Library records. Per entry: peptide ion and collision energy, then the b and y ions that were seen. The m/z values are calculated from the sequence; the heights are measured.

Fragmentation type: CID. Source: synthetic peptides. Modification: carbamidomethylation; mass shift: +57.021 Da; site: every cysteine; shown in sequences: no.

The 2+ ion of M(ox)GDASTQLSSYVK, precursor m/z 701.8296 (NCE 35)
• 205.064 [86] [b2]
• 246.181 [84] [y2]
• 320.091 [353] [b3]
• 391.128 [363] [b4]
• 409.245 [188] [y3]
• 463.253 [11] [y8++]
• 478.160 [137] [b5]
• 496.277 [483] [y4]
• 542.288 [17] [y10++]
• 579.208 [59] [b6]
• 583.309 [861] [y5]
• 599.801 [22] [y11++]
• 628.312 [49] [y12++]
• 696.393 [178] [y6]
• 707.266 [8] [b7]
• 820.351 [257] [b8]
• 824.451 [412] [y7]
• 907.383 [157] [b9]
• 925.499 [848] [y8]
• 994.415 [118] [b10]
• 1012.531 [999] [y9]
• 1083.568 [660] [y10]
• 1157.478 [96] [b11]
• 1198.595 [157] [y11]
• 1255.616 [87] [y12]
• 1256.546 [278] [b12]

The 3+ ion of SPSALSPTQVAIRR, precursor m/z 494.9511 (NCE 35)
• 166.114 [1] [y2++]
• 175.119 [18] [y1]
• 185.092 [128] [b2]
• 258.174 [5] [y4++]
• 272.124 [22] [b3]
• 331.220 [5] [y2]
• 343.161 [146] [b4]
• 422.262 [10] [y7++]
• 444.304 [8] [y3]
• 456.245 [77] [b5]
• 470.788 [190] [y8++]
• 514.304 [483] [y9++]
• 515.341 [42] [y4]
• 543.277 [27] [b6]
• 570.846 [574] [y10++]
• 606.365 [170] [y11++]
• 614.410 [10] [y5]
• 640.330 [4] [b7]
• 649.881 [999] [y12++]
• 654.867 [26] [b13++]
• 698.407 [55] [y13++]
• 742.468 [6] [y6]
• 843.516 [4] [y7]
• 869.436 [2] [b9]

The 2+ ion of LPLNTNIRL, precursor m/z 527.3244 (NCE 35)
• 211.144 [66] [b2]
• 258.169 [1] [y4++]
• 288.203 [38] [y2]
• 324.228 [25] [b3]
• 365.714 [4] [y6++]
• 401.287 [20] [y3]
• 422.256 [18] [y7++]
• 438.271 [29] [b4]
• 461.777 [146] [b8++]
• 470.782 [999] [y8++]
• 515.330 [44] [y4]
• 539.319 [6] [b5]
• 616.378 [95] [y5]
• 653.362 [7] [b6]
• 730.421 [195] [y6]
• 766.446 [7] [b7]
• 843.505 [166] [y7]
• 922.547 [4] [b8]
• 940.557 [39] [y8]

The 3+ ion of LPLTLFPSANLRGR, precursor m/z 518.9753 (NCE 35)
• 175.119 [1] [y1]
• 194.624 [1] [y3++]
• 211.144 [105] [b2]
• 232.140 [2] [y2]
• 251.166 [1] [y4++]
• 308.188 [2] [y5++]
• 324.228 [43] [b3]
• 343.706 [1] [y6++]
• 387.222 [5] [y7++]
• 388.242 [3] [y3]
• 425.276 [70] [b4]
• 435.749 [235] [y8++]
• 501.326 [6] [y4]
• 509.283 [531] [y9++]
• 538.360 [43] [b5]
• 565.825 [464] [y10++]
• 615.369 [1] [y5]
• 616.349 [820] [y11++]
• 662.393 [3] [b12++]
• 672.891 [999] [y12++]
• 685.428 [20] [b6]
• 686.406 [12] [y6]
• 721.417 [246] [y13++]
• 782.481 [1] [b7]
• 869.513 [1] [b8]
• 870.490 [1] [y8]
• 1017.559 [1] [y9]
• 1054.593 [1] [b10]
• 1130.643 [1] [y10]
• 1167.677 [1] [b11]

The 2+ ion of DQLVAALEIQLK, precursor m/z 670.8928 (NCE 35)
• 244.093 [199] [b2]
• 260.197 [51] [y2]
• 357.177 [354] [b3]
• 372.237 [7] [y6++]
• 388.255 [157] [y3]
• 443.274 [35] [y8++]
• 456.245 [344] [b4]
• 501.340 [284] [y4]
• 527.282 [178] [b5]
• 549.350 [31] [y10++]
• 598.320 [209] [b6]
• 613.379 [43] [y11++]
• 630.382 [383] [y5]
• 711.404 [223] [b7]
• 743.466 [298] [y6]
• 814.503 [372] [y7]
• 840.446 [249] [b8]
• 885.540 [999] [y8]
• 953.530 [253] [b9]
• 984.609 [345] [y9]
• 1081.589 [110] [b10]
• 1097.693 [176] [y10]
• 1194.673 [168] [b11]
• 1225.751 [1] [y11]

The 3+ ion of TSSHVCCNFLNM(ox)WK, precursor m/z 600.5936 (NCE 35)
• 189.087 [14] [b2]
• 207.093 [6] [b4++]
• 276.119 [32] [b3]
• 297.639 [16] [y4++]
• 333.192 [52] [y2]
• 336.642 [26] [b6++]
• 354.181 [37] [y5++]
• 413.178 [24] [b4]
• 416.657 [19] [b7++]
• 427.715 [31] [y6++]
• 473.679 [168] [b8++]
• 480.228 [93] [y3]
• 484.737 [60] [y7++]
• 512.246 [85] [b5]
• 547.213 [784] [b9++]
• 594.270 [999] [y4]
• 603.755 [2] [b10++]
• 660.777 [43] [b11++]
• 672.277 [41] [b6]
• 694.301 [37] [y10++]
• 707.354 [767] [y5]
• 734.294 [77] [b12++]
• 762.831 [18] [y11++]
• 806.347 [83] [y12++]
• 827.334 [72] [b13++]
• 832.308 [30] [b7]
• 849.863 [32] [y13++]
• 854.423 [154] [y6]
• 946.351 [65] [b8]
• 968.466 [65] [y7]
• 1093.419 [42] [b9]
• 1128.496 [12] [y8]
• 1320.546 [2] [b11]

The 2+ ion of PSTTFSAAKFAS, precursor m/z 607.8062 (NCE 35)
• 177.087 [14] [y2]
• 185.092 [85] [b2]
• 286.140 [76] [b3]
• 324.155 [85] [y3]
• 341.182 [9] [y7++]
• 387.187 [133] [b4]
• 414.716 [44] [y8++]
• 446.232 [48] [b9++]
• 452.250 [307] [y4]
• 465.240 [14] [y9++]
• 519.766 [426] [b10++]
• 523.287 [412] [y5]
• 534.256 [285] [b5]
• 555.285 [999] [b11++]
• 559.280 [29] [y11++]
• 594.325 [275] [y6]
• 621.288 [78] [b6]
• 681.357 [733] [y7]
• 692.325 [181] [b7]
• 763.362 [348] [b8]
• 828.425 [500] [y8]
• 891.457 [416] [b9]
• 929.473 [293] [y9]
• 1030.520 [264] [y10]
• 1038.526 [141] [b10]
• 1109.563 [77] [b11]
• 1117.552 [134] [y11]

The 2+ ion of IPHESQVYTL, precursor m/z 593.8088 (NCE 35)
• 211.144 [5] [b2]
• 233.150 [442] [y2]
• 282.642 [2] [b5++]
• 348.203 [27] [b3]
• 396.206 [238] [b7++]
• 396.213 [238] [y3]
• 477.246 [187] [b4]
• 477.738 [187] [b8++]
• 495.281 [36] [y4]
• 528.261 [974] [b9++]
• 537.267 [38] [y9++]
• 564.278 [22] [b5]
• 623.340 [13] [y5]
• 692.336 [123] [b6]
• 710.372 [11] [y6]
• 791.405 [646] [b7]
• 839.415 [9] [y7]
• 954.468 [999] [b8]
• 976.473 [4] [y8]
• 1055.516 [174] [b9]
• 1073.526 [9] [y9]

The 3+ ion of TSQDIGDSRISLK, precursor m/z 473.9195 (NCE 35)
• 147.113 [6] [y1]
• 174.118 [1] [y3++]
• 189.087 [131] [b2]
• 230.660 [1] [y4++]
• 260.197 [4] [y2]
• 317.146 [7] [b3]
• 347.229 [3] [y3]
• 352.227 [802] [y6++]
• 409.740 [21] [y7++]
• 432.173 [61] [b4]
• 438.251 [206] [y8++]
• 460.313 [6] [y4]
• 480.723 [1] [b9++]
• 494.793 [163] [y9++]
• 537.265 [1] [b10++]
• 545.257 [29] [b5]
• 580.781 [3] [b11++]
• 602.278 [7] [b6]
• 616.336 [999] [y11++]
• 616.414 [999] [y5]
• 637.323 [12] [b12++]
• 659.852 [351] [y12++]
• 703.446 [14] [y6]
• 717.305 [73] [b7]
• 804.337 [1] [b8]
• 818.473 [1] [y7]
• 875.495 [5] [y8]
• 960.438 [1] [b9]
• 988.579 [3] [y9]
• 1073.522 [1] [b10]
• 1103.605 [1] [y10]
• 1160.554 [1] [b11]